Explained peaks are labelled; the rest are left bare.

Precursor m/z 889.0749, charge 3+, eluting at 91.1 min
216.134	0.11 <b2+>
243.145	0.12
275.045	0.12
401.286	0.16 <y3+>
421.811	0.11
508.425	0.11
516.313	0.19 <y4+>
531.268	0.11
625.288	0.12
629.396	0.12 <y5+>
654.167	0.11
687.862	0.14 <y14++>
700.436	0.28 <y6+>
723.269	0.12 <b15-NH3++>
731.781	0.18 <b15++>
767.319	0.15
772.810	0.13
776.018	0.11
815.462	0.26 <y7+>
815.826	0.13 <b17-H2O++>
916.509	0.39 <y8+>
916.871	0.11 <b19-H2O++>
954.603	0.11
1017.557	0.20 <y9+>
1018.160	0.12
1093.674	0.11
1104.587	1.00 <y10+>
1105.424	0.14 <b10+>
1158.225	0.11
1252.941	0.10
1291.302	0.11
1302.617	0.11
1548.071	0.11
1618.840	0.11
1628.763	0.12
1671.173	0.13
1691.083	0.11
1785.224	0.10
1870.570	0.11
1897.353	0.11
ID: SKESNEDEGEGEGGGVSTTDALDLLR - probable
Monoisotopic mass: 2664.1998 Da | Mass error: +1.1 ppm | Intensity explained: 56% | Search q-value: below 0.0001 | Protein match: protein-serine/threonine phosphatase (CHLRE_09g410600v5, A8J4N7) | Measured neutral mass: 2664.203 Da | Order not shown by the fragments: S1-K2, E3-E10, G11-E12, L24-R26

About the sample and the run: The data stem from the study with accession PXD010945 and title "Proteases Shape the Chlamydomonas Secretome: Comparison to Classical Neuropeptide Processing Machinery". Sample organism: Chlamydomonas reinhardtii. Sample details: material: soluble secretome of mating gametes; extract: SDS-PAGE gel slice, tryptic digest. For digestion, trypsin was used. Which instrument? Orbitrap Fusion.